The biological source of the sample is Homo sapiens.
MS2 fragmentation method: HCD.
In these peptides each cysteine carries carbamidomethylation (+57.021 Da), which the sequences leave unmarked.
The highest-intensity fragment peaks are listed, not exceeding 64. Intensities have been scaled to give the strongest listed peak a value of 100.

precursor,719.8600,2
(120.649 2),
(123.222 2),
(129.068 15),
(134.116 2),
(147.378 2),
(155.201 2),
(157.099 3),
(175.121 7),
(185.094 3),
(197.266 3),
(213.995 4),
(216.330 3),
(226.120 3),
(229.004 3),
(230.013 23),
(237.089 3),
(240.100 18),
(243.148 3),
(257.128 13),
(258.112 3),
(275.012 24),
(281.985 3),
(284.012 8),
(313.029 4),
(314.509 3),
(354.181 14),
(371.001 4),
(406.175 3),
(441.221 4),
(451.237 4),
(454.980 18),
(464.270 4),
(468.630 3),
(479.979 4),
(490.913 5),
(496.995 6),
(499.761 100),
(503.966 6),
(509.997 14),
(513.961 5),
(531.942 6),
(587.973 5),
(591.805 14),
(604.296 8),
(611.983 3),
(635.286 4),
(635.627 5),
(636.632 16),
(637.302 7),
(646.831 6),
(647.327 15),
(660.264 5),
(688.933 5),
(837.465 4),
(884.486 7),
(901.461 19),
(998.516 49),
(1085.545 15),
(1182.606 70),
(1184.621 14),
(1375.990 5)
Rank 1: GAQPSPPTVYHER (secure, 99%)
Modified residues: none; Formula: C63H95N19O20; Matched intensity: 60%; Cleavages seen: 8 of 12; Protein match: Josephin-2 (JOSD2, Q8TAC2); Location: 6-18; Species: Homo sapiens; Measured neutral mass: 1437.705 Da; Residues whose order the peaks leave open: G1-A2, P7-V9, H11-E12
Identified fragments:
175.121  y1
441.221  y3
604.296  y4
901.461  y7
451.237  y7²⁺
998.516  y8
499.761  y8²⁺
1085.545  y9
1182.606  y10
591.805  y10²⁺
129.068  b2
257.128  b3
354.181  b4
646.831  y11-H2O²⁺
647.327  y11-NH3²⁺
240.100  b3-NH3
157.099  internal PS-CO
185.094  internal PS
226.120  internal QP